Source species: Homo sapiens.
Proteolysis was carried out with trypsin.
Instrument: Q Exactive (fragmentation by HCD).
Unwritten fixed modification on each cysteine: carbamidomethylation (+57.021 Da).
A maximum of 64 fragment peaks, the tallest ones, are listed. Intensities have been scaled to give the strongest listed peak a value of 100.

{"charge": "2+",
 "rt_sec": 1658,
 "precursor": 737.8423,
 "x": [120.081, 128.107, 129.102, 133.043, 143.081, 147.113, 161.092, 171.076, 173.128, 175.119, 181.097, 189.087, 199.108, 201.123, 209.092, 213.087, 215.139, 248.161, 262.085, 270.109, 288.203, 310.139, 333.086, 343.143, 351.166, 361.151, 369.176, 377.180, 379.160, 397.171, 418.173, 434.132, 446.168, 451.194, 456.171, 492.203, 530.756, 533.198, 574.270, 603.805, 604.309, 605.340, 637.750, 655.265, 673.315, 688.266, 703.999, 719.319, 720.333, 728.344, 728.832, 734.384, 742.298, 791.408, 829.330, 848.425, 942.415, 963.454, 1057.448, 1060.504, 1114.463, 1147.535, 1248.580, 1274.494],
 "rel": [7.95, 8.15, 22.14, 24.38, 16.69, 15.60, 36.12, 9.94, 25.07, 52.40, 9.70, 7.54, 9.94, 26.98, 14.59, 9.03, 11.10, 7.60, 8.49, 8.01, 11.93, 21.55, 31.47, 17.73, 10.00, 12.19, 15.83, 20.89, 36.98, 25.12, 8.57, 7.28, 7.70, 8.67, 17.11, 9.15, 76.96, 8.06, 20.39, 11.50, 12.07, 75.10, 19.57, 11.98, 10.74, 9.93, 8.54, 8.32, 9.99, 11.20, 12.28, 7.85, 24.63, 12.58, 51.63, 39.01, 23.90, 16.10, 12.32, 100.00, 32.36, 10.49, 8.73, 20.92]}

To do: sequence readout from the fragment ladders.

The precursor has m/z 737.8423 and charge 2+, which gives a neutral mass of 1473.670 Da.

Series: y; read from: C-terminus; start: water plus a proton (19.018):
y1 175.119: +156.101 = R
y2 288.203: +113.084 = L/I
y(n) 605.340: +317.137 = possibly M + W (order not shown)
y(n) 734.384: +129.044 = E
y(n) 791.408: +57.024 = G
y(n) 848.425: +57.017 = G
y(n) 963.454: +115.029 = D
y(n) 1060.504: +97.050 = P
y(n) 1147.535: +87.031 = S
y(n) 1248.580: +101.045 = T
Subtracting the last y ion from MH+: 226.10 = possibly E + P (order not shown)

Partial sequence: <226.10>TSPDGGE<317.137>LR. Each L may be isoleucine.

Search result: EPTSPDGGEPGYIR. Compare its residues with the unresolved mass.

EP weighs 226.095, for the gap of 226.10.
PGY weighs 317.138, for the gap of 317.137.
The peptide's calculated mass is 1473.674 Da.

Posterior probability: 0.99
Marked peaks: 175.119 is y1+, 288.203 is y2+, 605.340 is y5+, 734.384 is y6+, 791.408 is y7+, 848.425 is y8+, 963.454 is y9+, 1060.504 is y10+, 530.756 is y10++, 1147.535 is y11+, 574.270 is y11++, 1248.580 is y12+, 673.315 is y13++, 209.092 is b2-H2O+, 310.139 is b3-H2O+, 397.171 is b4-H2O+, 199.108 is a2+, 728.832 is precursor-H2O++, 161.092 is TS-CO internal, 171.076 is TS-H2O internal, 189.087 is TS internal, 213.087 is PD internal, 270.109 is PDG internal, 456.171 is PDGGE internal